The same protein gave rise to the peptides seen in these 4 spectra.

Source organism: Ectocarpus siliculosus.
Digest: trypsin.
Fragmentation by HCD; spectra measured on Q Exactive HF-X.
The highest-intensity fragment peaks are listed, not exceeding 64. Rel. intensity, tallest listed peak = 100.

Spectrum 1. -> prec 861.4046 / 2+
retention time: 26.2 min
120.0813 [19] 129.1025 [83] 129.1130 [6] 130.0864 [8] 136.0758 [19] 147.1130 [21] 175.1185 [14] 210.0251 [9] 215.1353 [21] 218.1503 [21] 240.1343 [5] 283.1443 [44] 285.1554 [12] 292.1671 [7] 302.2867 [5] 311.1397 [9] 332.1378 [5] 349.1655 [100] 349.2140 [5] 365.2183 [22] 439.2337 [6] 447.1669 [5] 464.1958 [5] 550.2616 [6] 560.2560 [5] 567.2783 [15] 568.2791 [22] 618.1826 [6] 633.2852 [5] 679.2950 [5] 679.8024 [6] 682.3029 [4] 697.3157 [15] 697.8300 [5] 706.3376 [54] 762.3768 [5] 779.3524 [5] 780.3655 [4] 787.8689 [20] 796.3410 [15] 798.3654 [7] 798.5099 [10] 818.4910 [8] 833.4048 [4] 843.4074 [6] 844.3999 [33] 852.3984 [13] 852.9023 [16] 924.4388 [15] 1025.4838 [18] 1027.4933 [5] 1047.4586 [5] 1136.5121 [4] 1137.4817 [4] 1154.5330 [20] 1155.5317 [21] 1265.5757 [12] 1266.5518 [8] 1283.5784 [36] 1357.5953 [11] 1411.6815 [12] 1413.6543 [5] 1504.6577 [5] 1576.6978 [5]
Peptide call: FYKEETKNDSDFAK [0.99]
Labelled peaks: imm(F) (120.0813), y_1-H2O (129.1025), y_1-NH3 (130.0864), imm(Y) (136.0758), y_1 (147.1130), y_2 (218.1503), a_2 (283.1443), int(YK) (292.1671), b_2 (311.1397), y_3 (365.2183), b_3 (439.2337), b_4-H2O (550.2616), y_5 (567.2783), b_4 (568.2791), y_11-H2O^2 (633.2852), b_11^2 (679.2950), b_11^2 iso1 (679.8024), y_6 (682.3029), b_5 (697.3157), y_12-NH3^2 (697.8300), y_12^2 (706.3376), b_13-H2O^2 (779.3524), b_6-H2O (780.3655), y_13^2 (787.8689), y_7 (796.3410), b_6 (798.3654), p-H2O^2 (852.3984), p-NH3^2 (852.9023), y_8 (924.4388), y_9 (1025.4838), y_10-H2O (1136.5121), y_10 (1154.5330), b_9 (1155.5317), y_11-H2O (1265.5757), y_11-NH3 (1266.5518), y_11 (1283.5784), b_11 (1357.5953), y_12 (1411.6815), b_12 (1504.6577)

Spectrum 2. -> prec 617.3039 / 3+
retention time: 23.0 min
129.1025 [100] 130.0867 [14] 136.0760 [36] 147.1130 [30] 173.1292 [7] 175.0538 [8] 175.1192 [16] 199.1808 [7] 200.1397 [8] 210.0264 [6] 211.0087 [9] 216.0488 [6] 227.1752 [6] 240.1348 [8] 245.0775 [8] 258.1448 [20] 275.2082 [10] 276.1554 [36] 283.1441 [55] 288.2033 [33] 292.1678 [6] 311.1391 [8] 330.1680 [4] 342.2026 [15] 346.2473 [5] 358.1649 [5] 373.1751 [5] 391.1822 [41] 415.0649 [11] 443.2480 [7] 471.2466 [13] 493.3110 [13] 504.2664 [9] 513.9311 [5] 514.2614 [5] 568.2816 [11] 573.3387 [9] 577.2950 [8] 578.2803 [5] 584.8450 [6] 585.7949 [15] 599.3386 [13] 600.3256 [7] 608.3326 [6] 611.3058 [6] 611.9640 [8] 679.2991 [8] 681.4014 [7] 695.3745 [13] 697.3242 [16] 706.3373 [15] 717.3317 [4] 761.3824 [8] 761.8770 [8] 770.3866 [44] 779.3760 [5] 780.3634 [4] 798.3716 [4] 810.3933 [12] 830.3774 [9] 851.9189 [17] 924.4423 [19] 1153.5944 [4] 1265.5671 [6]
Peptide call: FYKEETKNDSDFAKK [0.99]
Labelled peaks: y_1-H2O (129.1025), y_1-NH3 (130.0867), imm(Y) (136.0760), y_1 (147.1130), int(AK) (200.1397), int(KE-H2O) (240.1348), int(KE) (258.1448), y_2 (275.2082), a_2 (283.1441), int(YK) (292.1678), b_2 (311.1391), y_3 (346.2473), y_4 (493.3110), y_13^3 (513.9311), y_13^3 iso1 (514.2614), b_4 (568.2816), y_10^2 (577.2950), b_9^2 (578.2803), y_5 (608.3326), p-H2O^3 (611.3058), b_11^2 (679.2991), y_6 (695.3745), b_5 (697.3242), y_12^2 (706.3373), y_13-H2O^2 (761.3824), y_13-NH3^2 (761.8770), y_13^2 (770.3866), b_6-H2O (780.3634), b_6 (798.3716), y_7 (810.3933), y_14^2 (851.9189), y_8 (924.4423), y_10 (1153.5944)

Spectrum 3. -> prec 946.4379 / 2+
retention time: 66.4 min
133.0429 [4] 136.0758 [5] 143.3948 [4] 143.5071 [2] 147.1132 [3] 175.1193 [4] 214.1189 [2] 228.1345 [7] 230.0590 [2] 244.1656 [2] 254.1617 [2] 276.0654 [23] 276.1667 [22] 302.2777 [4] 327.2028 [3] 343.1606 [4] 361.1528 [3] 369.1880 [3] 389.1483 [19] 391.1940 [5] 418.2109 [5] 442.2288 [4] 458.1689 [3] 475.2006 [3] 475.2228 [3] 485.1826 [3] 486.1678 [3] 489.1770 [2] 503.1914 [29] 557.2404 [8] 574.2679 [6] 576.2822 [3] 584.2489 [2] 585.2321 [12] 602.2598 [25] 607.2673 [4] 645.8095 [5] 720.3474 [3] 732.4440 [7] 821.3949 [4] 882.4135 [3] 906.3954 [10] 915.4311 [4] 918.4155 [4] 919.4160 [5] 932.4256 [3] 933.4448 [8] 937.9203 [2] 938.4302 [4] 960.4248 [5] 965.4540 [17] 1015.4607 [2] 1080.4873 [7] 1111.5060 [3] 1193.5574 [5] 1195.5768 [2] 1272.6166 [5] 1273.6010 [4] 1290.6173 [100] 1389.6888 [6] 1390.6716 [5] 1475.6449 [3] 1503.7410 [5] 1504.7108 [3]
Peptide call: C(cam)DLNVPLDGSTITDDTR [0.99]
Labelled peaks: a_1 (133.0429), y_1 (175.1193), int(NV) (214.1189), int(LN) (228.1345), b_2 (276.0654), y_2 (276.1667), int(LNV) (327.2028), int(DLN) (343.1606), a_3 (361.1528), b_3 (389.1483), y_3 (391.1940), int(DLNV) (442.2288), a_4 (475.2006), b_4-H2O (485.1826), b_4-NH3 (486.1678), b_4 (503.1914), a_5 (574.2679), b_5-H2O (584.2489), b_5-NH3 (585.2321), b_5 (602.2598), y_5 (607.2673), y_12^2 (645.8095), y_6 (720.3474), y_7 (821.3949), p-NH3^2 (937.9203), p-NH3^2 iso1 (938.4302), y_9 (965.4540), y_10 (1080.4873), y_11 (1193.5574), y_12-H2O (1272.6166), y_12-NH3 (1273.6010), y_12 (1290.6173), y_13 (1389.6888), y_14 (1503.7410)

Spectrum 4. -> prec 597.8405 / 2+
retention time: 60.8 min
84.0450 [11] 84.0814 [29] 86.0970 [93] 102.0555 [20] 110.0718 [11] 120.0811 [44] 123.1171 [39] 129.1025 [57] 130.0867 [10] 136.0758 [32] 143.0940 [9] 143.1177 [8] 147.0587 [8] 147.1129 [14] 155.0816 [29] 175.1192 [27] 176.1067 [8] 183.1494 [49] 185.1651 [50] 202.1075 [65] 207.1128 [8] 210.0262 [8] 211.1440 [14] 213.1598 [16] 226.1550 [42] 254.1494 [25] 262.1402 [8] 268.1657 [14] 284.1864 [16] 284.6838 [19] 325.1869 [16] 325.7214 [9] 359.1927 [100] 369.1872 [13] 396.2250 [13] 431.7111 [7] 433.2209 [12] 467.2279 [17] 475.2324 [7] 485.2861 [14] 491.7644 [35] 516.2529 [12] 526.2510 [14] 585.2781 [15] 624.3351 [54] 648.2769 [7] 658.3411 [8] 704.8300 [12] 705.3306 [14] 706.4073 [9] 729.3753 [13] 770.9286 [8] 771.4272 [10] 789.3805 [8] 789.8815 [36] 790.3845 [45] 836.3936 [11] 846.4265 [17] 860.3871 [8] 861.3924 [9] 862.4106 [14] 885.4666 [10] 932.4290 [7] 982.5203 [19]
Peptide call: VLPGVAALDPKD [0.99]
Labelled peaks: imm(K-NH3) (84.0814), imm(L/I) (86.0970), a_2 (185.1651), b_2 (213.1598), int(PGV) (254.1494), y_2 (262.1402), int(LPG) (268.1657), int(PGVA) (325.1869), y_3 (359.1927), int(PGVAA) (396.2250), y_10^2 (491.7644), y_6 (658.3411), y_7 (729.3753), y_9 (885.4666), y_10 (982.5203)

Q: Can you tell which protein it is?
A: Phosphoglycerate kinase (PGK, D8LEV5).

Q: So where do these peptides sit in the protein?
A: CDLNVPLDGSTITDDTR (109-125), FYKEETKNDSDFAK (208-221), FYKEETKNDSDFAKK (208-222), VLPGVAALDPKD (474-485).

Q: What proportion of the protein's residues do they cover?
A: The covered part amounts to 44 of 485 residues (9%).